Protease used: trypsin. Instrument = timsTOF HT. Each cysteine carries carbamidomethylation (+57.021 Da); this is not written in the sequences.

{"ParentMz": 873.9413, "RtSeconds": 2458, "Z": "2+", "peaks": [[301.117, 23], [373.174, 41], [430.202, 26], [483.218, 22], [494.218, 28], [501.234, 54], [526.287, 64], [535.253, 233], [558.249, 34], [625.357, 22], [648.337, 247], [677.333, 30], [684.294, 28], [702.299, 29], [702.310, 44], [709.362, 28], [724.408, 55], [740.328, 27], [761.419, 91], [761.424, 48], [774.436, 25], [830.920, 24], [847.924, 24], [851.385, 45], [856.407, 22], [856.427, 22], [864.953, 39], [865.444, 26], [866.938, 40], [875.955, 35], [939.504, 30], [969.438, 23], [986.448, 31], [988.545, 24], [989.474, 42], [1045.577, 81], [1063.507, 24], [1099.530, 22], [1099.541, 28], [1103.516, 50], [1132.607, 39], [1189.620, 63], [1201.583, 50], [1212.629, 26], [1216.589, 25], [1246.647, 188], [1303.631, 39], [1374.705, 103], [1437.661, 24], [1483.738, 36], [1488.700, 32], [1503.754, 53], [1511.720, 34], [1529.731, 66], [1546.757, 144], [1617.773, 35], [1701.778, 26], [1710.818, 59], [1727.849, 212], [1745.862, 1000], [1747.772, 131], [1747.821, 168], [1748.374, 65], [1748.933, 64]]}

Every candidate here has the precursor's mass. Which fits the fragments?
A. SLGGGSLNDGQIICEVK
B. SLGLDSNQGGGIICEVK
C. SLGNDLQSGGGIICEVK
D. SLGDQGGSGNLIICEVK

D - SLGDQGGSGNLIICEVK. Matched b and y ions per candidate: 7 for A, 7 for B, 7 for C and 17 for D.

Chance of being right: 99%
Matched peaks: y4 = 535.25, y5 = 648.34, y6 = 761.42, y8 = 988.55, y9 = 1045.58, y10 = 1132.61, y11 = 1189.62, y12 = 1246.65, y13 = 1374.71, y15 = 1546.76, b4 = 373.17, b5 = 501.23, b6 = 558.25, b8 = 702.31, b11 = 986.45, b12 = 1099.54, b13 = 1212.63, y15-NH3 = 1529.73, b5-H2O = 483.22, b8-H2O = 684.29, b11-NH3 = 969.44, int(GDQ) = 301.12